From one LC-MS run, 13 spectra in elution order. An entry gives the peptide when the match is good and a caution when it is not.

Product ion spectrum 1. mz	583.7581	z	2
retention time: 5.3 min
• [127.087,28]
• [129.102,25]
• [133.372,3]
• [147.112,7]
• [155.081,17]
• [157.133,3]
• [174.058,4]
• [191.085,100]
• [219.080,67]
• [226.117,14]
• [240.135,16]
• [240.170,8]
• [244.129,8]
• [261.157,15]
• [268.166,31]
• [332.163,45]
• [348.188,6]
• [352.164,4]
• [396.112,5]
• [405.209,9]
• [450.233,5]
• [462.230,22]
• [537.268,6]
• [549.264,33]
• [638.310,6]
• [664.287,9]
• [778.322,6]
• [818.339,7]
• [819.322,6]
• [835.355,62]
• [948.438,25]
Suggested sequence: M[Oxidation]AIGNDSGGSNK [99%]
Backbone bonds with an ion: 10 of 11
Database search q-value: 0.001
Order taken from the database: M1-A2
Peak assignments:
191.09 a2
219.08 b2
835.36 y9
332.16 b3
549.26 y6
268.17 b3-CH4SO
129.10 y1-H2O
948.44 y10
462.23 y5
155.08 b2-CH4SO
261.16 y2
405.21 y4
664.29 y7
244.13 y2-NH3
818.34 y9-NH3
147.11 y1
348.19 y3
819.32 b9
778.32 y8

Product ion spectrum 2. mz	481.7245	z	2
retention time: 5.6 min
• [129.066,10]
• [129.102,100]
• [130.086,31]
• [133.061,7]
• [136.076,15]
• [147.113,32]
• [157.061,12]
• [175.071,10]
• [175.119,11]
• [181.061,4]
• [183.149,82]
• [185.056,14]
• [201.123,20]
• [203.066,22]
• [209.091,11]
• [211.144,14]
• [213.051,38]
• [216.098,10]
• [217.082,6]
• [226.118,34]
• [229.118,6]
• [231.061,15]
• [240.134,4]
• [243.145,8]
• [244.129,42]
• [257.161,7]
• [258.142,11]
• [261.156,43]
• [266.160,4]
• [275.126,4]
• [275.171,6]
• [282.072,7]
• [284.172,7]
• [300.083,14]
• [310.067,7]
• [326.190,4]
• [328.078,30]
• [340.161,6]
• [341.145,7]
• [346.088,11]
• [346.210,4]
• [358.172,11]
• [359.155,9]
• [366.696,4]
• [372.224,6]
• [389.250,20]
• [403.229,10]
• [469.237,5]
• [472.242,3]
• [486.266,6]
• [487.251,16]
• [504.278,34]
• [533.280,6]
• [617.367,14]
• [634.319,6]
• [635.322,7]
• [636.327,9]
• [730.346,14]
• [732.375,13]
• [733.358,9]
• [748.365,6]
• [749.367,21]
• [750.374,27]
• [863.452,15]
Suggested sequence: [Formyl]-DSDIDKNK [85%]
Backbone bonds with an ion: 6 of 7
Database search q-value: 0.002
Order taken from the database: D1-S2
Peak assignments:
129.10 y1-H2O
261.16 y2
244.13 y2-NH3
213.05 b2-H2O
504.28 y4
147.11 y1
130.09 y1-NH3
328.08 b3-H2O
203.07 a2
389.25 y3
487.25 y4-NH3
231.06 b2
617.37 y5
346.09 b3
358.17 int DKN
243.15 y2-H2O
372.22 y3-NH3
486.27 y4-H2O
366.70 y6²⁺
472.24 int DIDK

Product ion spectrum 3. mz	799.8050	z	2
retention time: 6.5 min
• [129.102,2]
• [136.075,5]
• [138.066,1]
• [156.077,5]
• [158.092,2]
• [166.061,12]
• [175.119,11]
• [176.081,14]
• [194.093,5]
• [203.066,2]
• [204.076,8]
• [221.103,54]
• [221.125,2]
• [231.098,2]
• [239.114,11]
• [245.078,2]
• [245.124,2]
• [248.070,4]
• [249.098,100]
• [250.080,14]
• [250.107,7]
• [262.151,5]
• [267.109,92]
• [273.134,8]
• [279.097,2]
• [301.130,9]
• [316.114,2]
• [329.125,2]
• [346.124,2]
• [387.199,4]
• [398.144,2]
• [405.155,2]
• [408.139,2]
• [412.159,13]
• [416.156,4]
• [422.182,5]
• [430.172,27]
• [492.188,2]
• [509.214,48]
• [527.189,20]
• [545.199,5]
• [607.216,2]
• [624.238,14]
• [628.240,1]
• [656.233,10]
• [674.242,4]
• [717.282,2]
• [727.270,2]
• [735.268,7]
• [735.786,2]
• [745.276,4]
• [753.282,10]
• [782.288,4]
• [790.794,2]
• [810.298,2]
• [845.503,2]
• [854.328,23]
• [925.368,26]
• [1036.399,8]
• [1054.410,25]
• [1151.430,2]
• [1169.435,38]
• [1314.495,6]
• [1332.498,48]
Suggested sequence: EHYDEATEDSC[Carbamidomethyl]SR [99%]
Backbone bonds with an ion: 11 of 12
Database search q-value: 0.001
Order taken from the database: E1-H2
Peak assignments:
249.10 b2-H2O
267.11 b2
1332.50 y11
509.21 y4
1169.44 y10
430.17 b3
925.37 y8
1054.41 y9
854.33 y7
527.19 b4-H2O
624.24 y5
412.16 b3-H2O
239.11 a2
175.12 y1
753.28 y6
656.23 b5-H2O
301.13 int HY
1036.40 y9-H2O
273.13 int HY-CO
735.27 y6-H2O
1314.50 y11-H2O
262.15 y2
136.08 imm Y
545.20 b4
422.18 y3
674.24 b5
745.28 b6
416.16 int HYD
248.07 int SC[Carbamidomethyl]
245.08 int DE
1151.43 y10-H2O
346.12 int TED
408.14 int YDE
158.09 y1-NH3
279.10 int YD
492.19 y4-NH3
405.16 y3-NH3
727.27 b6-H2O
245.12 y2-NH3
203.07 int DS
316.11 int DEA
790.79 p-H2O²⁺
607.22 y5-NH3
717.28 a6
231.10 int TE

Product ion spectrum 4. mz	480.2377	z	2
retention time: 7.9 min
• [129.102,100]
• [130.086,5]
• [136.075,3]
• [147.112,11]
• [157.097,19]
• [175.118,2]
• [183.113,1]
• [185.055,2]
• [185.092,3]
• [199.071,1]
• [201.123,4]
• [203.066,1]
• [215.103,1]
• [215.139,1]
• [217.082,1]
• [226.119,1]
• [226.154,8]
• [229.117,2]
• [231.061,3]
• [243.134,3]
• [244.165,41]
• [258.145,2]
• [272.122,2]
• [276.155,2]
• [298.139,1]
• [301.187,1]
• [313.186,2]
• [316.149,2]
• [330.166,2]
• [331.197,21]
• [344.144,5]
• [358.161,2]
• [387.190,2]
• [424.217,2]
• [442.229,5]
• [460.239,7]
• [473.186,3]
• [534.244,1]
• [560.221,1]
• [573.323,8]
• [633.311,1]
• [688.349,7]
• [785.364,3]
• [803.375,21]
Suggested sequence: GVDDIESPK [99%]
Backbone bonds with an ion: 7 of 8
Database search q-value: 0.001
Order taken from the database: G1-V2
Peak assignments:
129.10 a2
244.17 y2
803.38 y7
331.20 y3
157.10 b2
147.11 y1
573.32 y5
226.15 y2-H2O
460.24 y4
688.35 y6
442.23 y4-H2O
130.09 y1-NH3
344.14 int DDI
201.12 int DI-CO
231.06 int DD
243.13 int IE
473.19 int DDIE
185.09 int SP
785.36 y7-H2O
272.12 b3
229.12 int DI
313.19 y3-H2O
358.16 int DIE
330.17 int IES
203.07 int DD-CO
199.07 int ES-H2O
215.10 int VD
217.08 int ES
215.14 int IE-CO

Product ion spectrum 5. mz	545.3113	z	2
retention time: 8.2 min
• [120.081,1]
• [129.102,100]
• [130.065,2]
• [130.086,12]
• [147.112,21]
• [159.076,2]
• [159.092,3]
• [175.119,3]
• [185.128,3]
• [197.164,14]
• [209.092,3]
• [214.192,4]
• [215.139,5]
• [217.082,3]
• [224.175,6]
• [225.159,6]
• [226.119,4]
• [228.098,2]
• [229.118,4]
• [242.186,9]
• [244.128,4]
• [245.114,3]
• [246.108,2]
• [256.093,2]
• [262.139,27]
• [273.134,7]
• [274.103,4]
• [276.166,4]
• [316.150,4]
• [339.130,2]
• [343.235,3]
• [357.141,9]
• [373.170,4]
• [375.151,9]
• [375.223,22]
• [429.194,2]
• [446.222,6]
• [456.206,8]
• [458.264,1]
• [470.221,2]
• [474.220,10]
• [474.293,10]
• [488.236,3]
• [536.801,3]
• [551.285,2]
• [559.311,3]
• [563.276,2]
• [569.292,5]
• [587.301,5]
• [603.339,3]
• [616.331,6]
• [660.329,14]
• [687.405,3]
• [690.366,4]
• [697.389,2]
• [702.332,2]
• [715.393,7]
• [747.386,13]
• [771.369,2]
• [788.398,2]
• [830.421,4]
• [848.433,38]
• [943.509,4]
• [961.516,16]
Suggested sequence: KLTGSEVLDK [99%]
Backbone bonds with an ion: 9 of 9
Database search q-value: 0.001
Order taken from the database: none
Peak assignments:
129.10 y1-H2O
848.43 y8
262.14 y2
375.22 y3
147.11 y1
961.52 y9
747.39 y7
130.09 y1-NH3
474.29 y4
242.19 b2
375.15 int TGSE
715.39 b7
224.18 b2-H2O
225.16 b2-NH3
616.33 b6
215.14 int LT
274.10 int GSE
229.12 int EV
316.15 int SEV
373.17 int GSEV
690.37 y6
244.13 y2-H2O
943.51 b9
214.19 a2
830.42 y8-H2O
245.11 y2-NH3
217.08 int SE
343.24 b3
536.80 p-NH3²⁺
687.41 a7
603.34 y5
256.09 int GSE-H2O
697.39 b7-H2O
228.10 int TGS-H2O
159.08 int TG
246.11 int TGS

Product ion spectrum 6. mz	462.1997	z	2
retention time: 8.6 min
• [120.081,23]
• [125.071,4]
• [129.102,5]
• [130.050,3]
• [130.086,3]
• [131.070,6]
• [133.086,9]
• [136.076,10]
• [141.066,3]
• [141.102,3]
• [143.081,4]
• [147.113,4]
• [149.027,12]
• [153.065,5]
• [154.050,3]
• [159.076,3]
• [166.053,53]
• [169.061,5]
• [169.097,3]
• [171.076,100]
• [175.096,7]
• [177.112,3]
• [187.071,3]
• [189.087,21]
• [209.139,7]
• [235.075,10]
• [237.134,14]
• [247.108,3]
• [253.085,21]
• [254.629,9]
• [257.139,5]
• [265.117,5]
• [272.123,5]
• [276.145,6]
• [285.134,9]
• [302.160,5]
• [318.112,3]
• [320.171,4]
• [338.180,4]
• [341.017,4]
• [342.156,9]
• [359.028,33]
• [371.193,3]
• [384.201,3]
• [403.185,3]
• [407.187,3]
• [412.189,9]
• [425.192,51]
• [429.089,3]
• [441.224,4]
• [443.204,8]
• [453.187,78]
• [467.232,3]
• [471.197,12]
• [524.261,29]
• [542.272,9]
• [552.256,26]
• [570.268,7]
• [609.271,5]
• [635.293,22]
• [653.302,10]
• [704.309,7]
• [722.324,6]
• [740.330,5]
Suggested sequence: EGFHVTSM[Oxidation] [99%]
Backbone bonds with an ion: 5 of 7
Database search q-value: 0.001
Order taken from the database: E1-G2, F3-H4
Peak assignments:
166.05 y1
552.26 b5-H2O
120.08 imm F
189.09 y2-CH4SO
253.09 y2
471.20 b4
235.08 y2-H2O
653.30 b6-H2O
342.16 int GFH
542.27 a5
443.20 a4
570.27 b5
169.06 b2-H2O
740.33 b7-H2O
338.18 int HVT
320.17 int HVT-H2O
441.22 int GFHV
159.08 a2
187.07 b2
384.20 int FHV

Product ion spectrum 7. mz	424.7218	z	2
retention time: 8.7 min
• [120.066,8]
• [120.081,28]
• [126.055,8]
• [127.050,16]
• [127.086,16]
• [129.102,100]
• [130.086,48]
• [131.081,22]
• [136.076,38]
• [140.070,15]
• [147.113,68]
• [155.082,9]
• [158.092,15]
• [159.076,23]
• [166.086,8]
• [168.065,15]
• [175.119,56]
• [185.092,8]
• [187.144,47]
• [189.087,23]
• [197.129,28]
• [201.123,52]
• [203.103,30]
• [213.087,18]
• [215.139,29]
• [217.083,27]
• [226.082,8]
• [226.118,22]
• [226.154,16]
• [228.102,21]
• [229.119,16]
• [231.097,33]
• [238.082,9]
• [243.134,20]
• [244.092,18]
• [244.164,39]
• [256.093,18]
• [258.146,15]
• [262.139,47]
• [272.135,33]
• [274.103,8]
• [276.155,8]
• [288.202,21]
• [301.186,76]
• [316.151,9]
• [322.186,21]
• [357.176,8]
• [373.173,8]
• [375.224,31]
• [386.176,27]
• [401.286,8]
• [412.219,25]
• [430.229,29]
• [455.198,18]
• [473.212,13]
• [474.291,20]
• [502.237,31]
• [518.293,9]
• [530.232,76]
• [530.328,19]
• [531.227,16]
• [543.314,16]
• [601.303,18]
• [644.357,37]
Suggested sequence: TGSEVLDK [98%]
Backbone bonds with an ion: 5 of 7
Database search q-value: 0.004
Order taken from the database: T1-G2, S3-E4
Peak assignments:
129.10 y1-H2O
147.11 y1
130.09 y1-NH3
262.14 y2
375.22 y3
159.08 b2
131.08 a2
474.29 y4

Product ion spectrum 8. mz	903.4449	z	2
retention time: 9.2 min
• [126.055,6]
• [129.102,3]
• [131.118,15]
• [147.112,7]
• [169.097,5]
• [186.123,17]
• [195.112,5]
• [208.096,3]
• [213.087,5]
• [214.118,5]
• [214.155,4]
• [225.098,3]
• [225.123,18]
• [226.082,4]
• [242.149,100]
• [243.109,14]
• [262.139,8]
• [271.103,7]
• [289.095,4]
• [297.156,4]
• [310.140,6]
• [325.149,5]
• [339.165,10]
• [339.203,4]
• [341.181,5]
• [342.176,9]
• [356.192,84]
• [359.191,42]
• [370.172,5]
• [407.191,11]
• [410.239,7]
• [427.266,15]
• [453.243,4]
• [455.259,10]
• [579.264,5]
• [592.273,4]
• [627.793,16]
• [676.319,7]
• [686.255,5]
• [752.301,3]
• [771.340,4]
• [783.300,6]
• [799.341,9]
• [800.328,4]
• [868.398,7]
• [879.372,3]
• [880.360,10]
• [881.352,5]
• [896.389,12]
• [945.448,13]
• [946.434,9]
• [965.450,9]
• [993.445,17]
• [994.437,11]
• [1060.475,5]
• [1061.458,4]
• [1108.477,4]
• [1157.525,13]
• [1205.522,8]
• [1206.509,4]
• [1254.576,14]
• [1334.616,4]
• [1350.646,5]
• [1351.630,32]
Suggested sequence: LQNVPPPN[Deamidated]GQC[Carbamidomethyl]QIPDK [90%]
Backbone bonds with an ion: 11 of 15
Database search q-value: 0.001
Order taken from the database: L1-Q2, G9-Q12
Peak assignments:
242.15 b2
356.19 b3
359.19 y3
1351.63 y12
225.12 b2-NH3
186.12 int NV-CO
627.79 y11²⁺
427.27 a4
1254.58 y11
243.11 int QN
1157.53 y10
945.45 y8
407.19 int PPPN[Deamidated]
339.17 b3-NH3
455.26 b4
342.18 int QNV
262.14 y2
147.11 y1
676.32 y12²⁺
310.14 int PPN[Deamidated]
1060.48 y9
686.26 int PN[Deamidated]GQC[Carbamidomethyl]Q
579.26 y10²⁺
214.12 int NV
213.09 int PN[Deamidated]
341.18 y3-H2O
195.11 int PP
592.27 int PPPN[Deamidated]GQ
1334.62 b12
289.10 int QC[Carbamidomethyl]
339.20 int QIP
214.16 a2
129.10 y1-H2O

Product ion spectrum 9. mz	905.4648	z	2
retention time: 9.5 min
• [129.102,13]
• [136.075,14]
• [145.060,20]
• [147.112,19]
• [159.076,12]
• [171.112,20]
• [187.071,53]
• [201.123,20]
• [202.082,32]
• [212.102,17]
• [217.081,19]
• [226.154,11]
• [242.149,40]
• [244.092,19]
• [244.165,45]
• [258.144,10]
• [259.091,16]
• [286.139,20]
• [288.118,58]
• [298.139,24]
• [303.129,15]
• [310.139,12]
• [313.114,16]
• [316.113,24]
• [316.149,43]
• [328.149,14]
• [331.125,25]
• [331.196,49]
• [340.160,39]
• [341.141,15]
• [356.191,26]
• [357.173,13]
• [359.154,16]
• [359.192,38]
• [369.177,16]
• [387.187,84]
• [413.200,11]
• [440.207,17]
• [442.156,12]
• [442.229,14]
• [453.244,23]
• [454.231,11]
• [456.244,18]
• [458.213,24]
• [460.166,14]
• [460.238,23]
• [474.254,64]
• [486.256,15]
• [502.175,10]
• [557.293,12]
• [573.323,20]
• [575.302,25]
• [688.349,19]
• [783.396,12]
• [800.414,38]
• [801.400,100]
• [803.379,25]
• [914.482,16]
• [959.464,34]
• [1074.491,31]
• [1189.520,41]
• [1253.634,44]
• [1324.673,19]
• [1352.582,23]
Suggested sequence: VTDAVAPNQLPQ[Deamidated]TPTEK [80%]; or VTDAVAPN[Deamidated]QLPQTPTEK [10%]
Too few site-determining ions to place the modification firmly.
Peak assignments under the best match:
801.40 y7
387.19 b4
474.25 y4
288.12 int TDA
1253.63 y11
316.15 b3
242.15 int AVA
340.16 int PNQ
359.19 y3-H2O
356.19 int NQL
575.30 y5
298.14 b3-H2O
453.24 int PNQL
286.14 int DAV
201.12 b2
1324.67 y12
147.11 y1
456.24 y4-H2O
914.48 y8
369.18 b4-H2O
486.26 b5
328.15 int PQ[Deamidated]T
129.10 y1-H2O
557.29 b6
310.14 int PQ[Deamidated]T-H2O
258.14 y2-H2O

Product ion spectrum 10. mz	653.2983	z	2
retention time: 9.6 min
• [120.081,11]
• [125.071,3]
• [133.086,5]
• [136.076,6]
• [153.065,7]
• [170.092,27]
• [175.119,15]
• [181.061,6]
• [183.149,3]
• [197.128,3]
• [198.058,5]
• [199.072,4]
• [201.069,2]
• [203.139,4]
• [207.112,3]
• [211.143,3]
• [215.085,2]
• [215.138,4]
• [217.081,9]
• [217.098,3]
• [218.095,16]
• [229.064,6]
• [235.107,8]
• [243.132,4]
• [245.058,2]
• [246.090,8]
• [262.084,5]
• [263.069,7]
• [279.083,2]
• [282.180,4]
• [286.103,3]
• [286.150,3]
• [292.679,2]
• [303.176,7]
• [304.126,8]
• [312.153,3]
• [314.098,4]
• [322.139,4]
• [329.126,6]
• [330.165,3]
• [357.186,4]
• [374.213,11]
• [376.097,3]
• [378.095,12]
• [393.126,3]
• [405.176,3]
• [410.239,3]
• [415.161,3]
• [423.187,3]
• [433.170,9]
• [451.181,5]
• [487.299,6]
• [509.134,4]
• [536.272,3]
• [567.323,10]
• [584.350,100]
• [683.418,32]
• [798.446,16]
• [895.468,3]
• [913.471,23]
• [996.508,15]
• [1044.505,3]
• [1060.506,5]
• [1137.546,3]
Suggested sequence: NMM[Oxidation]DDVPLAQR [95%]
Backbone bonds with an ion: 9 of 10
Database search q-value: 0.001
Order taken from the database: N1-M2
Peak assignments:
584.35 y5
683.42 y6
913.47 y8
218.10 a2
798.45 y7
996.51 y9-CH4SO
175.12 y1
378.10 int M[Oxidation]DD
374.21 y3
567.32 y5-NH3
246.09 b2
263.07 int M[Oxidation]D
303.18 y2
487.30 y4
229.06 b2-NH3
329.13 b3-CH4SO
1060.51 y9
357.19 y3-NH3
282.18 int PLA
509.13 int MM[Oxidation]DD
211.14 int PL
286.15 y2-NH3
393.13 b3
376.10 b3-NH3
183.15 int PL-CO
197.13 int VP
410.24 int PLAQ
312.15 int DVP
895.47 y8-H2O
279.08 int MM[Oxidation]
292.68 y5²⁺

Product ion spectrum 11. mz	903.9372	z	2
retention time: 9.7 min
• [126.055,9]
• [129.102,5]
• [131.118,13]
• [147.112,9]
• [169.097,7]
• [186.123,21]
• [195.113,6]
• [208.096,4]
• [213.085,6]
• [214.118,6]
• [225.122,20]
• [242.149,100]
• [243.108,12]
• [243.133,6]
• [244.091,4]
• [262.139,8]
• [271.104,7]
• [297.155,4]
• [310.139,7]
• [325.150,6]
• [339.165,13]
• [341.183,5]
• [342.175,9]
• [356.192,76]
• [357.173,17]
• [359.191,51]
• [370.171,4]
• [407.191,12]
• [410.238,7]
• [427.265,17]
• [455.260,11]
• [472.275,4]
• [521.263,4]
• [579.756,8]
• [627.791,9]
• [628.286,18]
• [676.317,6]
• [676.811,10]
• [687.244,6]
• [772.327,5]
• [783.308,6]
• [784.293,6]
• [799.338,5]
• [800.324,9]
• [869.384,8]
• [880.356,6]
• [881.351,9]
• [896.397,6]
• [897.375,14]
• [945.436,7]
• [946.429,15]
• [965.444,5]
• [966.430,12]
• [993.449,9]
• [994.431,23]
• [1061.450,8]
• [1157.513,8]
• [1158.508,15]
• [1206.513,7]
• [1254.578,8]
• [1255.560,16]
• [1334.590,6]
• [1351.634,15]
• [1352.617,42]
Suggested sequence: LQNVPPPN[Deamidated]GQC[Carbamidomethyl]Q[Deamidated]IPDK [50%]; or LQNVPPPN[Deamidated]GQ[Deamidated]C[Carbamidomethyl]QIPDK [45%]
Too few site-determining ions to place the modification firmly.
Peak assignments under the best match:
242.15 b2
356.19 b3
359.19 y3
1352.62 y12
186.12 int NV-CO
225.12 b2-NH3
628.29 y11²⁺
427.27 a4
1255.56 y11
1158.51 y10
946.43 y8
339.17 b3-NH3
407.19 int PPPN[Deamidated]
243.11 int QN
455.26 b4
676.81 y12²⁺
147.11 y1
342.18 int QNV
579.76 y10²⁺
262.14 y2
1061.45 y9
310.14 int PPN[Deamidated]
1334.59 y12-H2O
243.13 int Q[Deamidated]I
195.11 int PP
213.09 int PN[Deamidated]
214.12 int NV
341.18 y3-H2O
129.10 y1-H2O
472.28 y4

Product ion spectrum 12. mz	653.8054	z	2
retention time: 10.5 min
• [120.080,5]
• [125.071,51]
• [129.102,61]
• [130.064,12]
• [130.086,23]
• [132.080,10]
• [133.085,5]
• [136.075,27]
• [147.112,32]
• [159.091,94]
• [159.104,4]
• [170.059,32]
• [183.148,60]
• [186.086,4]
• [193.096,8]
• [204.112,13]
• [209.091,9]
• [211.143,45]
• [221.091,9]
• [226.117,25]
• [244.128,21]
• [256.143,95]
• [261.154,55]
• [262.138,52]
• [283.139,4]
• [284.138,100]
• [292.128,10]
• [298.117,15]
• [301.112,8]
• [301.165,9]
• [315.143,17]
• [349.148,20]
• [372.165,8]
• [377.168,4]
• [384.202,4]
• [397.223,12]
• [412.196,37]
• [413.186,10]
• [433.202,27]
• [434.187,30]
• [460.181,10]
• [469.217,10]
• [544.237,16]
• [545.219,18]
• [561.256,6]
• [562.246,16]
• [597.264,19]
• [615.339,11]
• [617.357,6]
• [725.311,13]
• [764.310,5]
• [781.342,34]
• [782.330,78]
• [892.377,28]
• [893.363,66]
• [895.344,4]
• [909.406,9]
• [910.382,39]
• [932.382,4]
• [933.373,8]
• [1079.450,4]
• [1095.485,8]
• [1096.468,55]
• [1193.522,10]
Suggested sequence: LPWQGYQGDN[Deamidated]K [90%]
Backbone bonds with an ion: 10 of 10
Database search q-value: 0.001
Order taken from the database: none
Peak assignments:
284.14 int PW
256.14 int PW-CO
159.09 imm W
782.33 y7
893.36 y8-NH3
129.10 y1-H2O
183.15 a2
1096.47 y9
262.14 y2
211.14 b2
910.38 y8
412.20 int PWQ
147.11 y1
434.19 y4
892.38 y8-H2O
136.08 imm Y
130.09 y1-NH3
244.13 y2-H2O
349.15 int QGY
597.26 y10²⁺
545.22 y5-NH3
315.14 int WQ
544.24 y5-H2O
562.25 y5
725.31 y6
397.22 b3
469.22 int PWQG
292.13 int YQ
1193.52 y10
221.09 int GY
301.11 int QGD
193.10 int GY-CO
372.17 int WQG
764.31 y7-H2O
186.09 int QG
377.17 y3
1079.45 y9-NH3

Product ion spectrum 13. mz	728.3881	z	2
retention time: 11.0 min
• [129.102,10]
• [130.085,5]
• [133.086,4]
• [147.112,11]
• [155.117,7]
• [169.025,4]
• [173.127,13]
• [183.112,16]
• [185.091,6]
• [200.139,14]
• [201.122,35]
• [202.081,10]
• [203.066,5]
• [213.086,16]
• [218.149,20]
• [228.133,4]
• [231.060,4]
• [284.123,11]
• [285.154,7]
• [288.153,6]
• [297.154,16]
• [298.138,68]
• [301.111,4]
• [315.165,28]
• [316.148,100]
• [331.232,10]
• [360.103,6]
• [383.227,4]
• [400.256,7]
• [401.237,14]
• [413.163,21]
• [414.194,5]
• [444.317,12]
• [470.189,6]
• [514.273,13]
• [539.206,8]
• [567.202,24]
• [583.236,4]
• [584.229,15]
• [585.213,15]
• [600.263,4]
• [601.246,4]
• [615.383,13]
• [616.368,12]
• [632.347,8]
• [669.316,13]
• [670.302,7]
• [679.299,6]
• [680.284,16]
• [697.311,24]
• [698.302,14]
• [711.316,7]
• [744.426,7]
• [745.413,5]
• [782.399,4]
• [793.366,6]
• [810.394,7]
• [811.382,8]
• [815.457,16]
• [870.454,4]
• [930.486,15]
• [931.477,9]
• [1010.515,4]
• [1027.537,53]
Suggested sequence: LSN[Deamidated]LPN[Deamidated]AEGNLIAK [95%]
Backbone bonds with an ion: 11 of 13
Order taken from the database: L1-S2, G9-N10
Peak assignments:
316.15 b3
298.14 b3-H2O
1027.54 y10
201.12 b2
413.16 int PN[Deamidated]AE
218.15 y2
815.46 y8
183.11 b2-H2O
213.09 int PN[Deamidated]
930.49 y9
584.23 int PN[Deamidated]AEGN
200.14 y2-H2O
615.38 y6
514.27 y10²⁺
173.13 a2
444.32 y4
284.12 int PN[Deamidated]A
147.11 y1
331.23 y3
129.10 y1-H2O
744.43 y7
285.15 int GNL
470.19 int PN[Deamidated]AEG
185.09 int PN[Deamidated]-CO
288.15 a3
203.07 int SN[Deamidated]
130.09 y1-NH3
414.19 int EGNL
228.13 int NL
301.11 int EGN
1010.52 y10-NH3

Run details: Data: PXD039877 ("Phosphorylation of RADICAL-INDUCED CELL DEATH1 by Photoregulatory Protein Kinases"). Organism: Arabidopsis thaliana. Sample conditions: material: recombinant GST-RCD1 protein; treatment: in vitro kinase assay with GST-PPK1; extract: TiO2 phosphopeptide enrichment. Digestion enzyme: trypsin. The spectra come from Q Exactive HF, and fragmentation was by HCD.